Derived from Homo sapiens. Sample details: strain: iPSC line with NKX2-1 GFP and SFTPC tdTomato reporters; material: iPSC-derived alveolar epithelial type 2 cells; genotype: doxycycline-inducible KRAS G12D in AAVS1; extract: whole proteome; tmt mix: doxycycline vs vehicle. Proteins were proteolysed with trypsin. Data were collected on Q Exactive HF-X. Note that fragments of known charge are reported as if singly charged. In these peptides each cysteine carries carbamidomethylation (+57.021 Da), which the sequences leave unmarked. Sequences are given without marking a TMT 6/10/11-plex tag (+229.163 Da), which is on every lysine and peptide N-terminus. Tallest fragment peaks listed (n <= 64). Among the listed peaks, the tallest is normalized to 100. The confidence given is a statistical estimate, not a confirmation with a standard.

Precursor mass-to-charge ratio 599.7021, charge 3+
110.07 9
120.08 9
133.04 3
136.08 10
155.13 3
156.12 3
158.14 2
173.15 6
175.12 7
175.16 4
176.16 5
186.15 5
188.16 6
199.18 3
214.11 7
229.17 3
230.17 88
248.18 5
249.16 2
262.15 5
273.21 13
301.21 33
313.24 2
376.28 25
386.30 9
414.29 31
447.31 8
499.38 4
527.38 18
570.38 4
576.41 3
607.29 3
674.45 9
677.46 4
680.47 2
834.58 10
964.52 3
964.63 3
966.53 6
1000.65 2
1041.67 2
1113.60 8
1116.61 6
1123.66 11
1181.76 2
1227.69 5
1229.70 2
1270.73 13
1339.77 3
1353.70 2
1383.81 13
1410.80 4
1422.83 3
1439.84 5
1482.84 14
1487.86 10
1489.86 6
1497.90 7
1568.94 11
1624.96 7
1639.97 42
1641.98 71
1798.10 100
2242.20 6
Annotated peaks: 120.08 = immonium F | 133.04 = immonium C(cam) | 230.17 = cleaved tag | 273.21 = a1 | 301.21 = b1 | 376.28 = y1 | 386.30 = a2 | 414.29 = b2 | 499.38 = a3 | 527.38 = b3 | 674.45 = b4 | 834.58 = y3 | 1123.66 = y5 | 1270.73 = y6 | 1383.81 = y7
Plausible peptides:
- AIIFCETKK | 0.99
Monoisotopic mass: 1796.0839 Da
Matched intensity: 39%
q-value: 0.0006
From protein: ATP-dependent RNA helicase DDX50 (DDX50, Q9BQ39)
Position in protein: 392-400
Order taken from the database: C5-E6, T7-K8